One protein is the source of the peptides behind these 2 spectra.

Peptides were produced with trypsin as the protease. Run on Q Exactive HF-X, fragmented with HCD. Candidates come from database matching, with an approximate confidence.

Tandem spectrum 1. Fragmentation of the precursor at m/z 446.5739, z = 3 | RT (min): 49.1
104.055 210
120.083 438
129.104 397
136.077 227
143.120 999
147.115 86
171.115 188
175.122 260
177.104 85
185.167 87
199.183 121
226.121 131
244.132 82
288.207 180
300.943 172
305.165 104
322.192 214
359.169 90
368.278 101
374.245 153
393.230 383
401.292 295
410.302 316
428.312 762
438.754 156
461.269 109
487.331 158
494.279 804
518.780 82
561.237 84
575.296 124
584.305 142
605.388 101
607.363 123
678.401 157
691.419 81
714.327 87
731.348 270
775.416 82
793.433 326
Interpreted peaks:
a2+	143.12
y4+	494.28
Imm-F	120.08
y3+	393.23
y7+	793.43
b7+	731.35
y1+	175.12
y2+	322.19
Imm-M	104.06
b2+	171.12
y6+	678.40
y10++	584.31
y10-H2O++	575.30
y5+	607.36
y8++	461.27
y2-NH3+	305.17
b7-NH3+	714.33
y9++	518.78
y7-H2O+	775.42
int. DK	244.13
Call: GLMDKDALTAFR
Assignment confidence: 0.99

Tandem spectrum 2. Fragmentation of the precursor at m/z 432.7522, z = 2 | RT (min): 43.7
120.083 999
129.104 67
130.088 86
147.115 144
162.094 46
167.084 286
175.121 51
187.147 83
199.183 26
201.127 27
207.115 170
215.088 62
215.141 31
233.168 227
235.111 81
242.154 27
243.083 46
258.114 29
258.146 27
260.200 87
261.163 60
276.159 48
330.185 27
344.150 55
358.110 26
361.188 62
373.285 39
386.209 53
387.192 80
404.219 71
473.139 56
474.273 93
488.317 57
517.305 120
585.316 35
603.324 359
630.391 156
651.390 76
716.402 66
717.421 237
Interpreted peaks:
Imm-F	120.08
y6+	717.42
a2+	207.12
y5+	630.39
y1+	147.12
y4+	517.31
y1-NH3+	130.09
b2+	235.11
y3-NH3+	387.19
y3+	404.22
y1-H2O+	129.10
y3-H2O+	386.21
y2+	276.16
int. QE	258.11
int. IQ	242.15
y2-H2O+	258.15
b3-H2O+	330.19
int. SL	201.13
Call: FSLIQEK
Assignment confidence: 0.99

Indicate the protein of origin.
Pyruvate:ferredoxin (Flavodoxin) oxidoreductase (nifJ, A0AAW9JV02, Carnobacterium maltaromaticum).

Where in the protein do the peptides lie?
GLMDKDALTAFR (192-203), FSLIQEK (934-940).

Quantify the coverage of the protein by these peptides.
19/1185 residues (2%).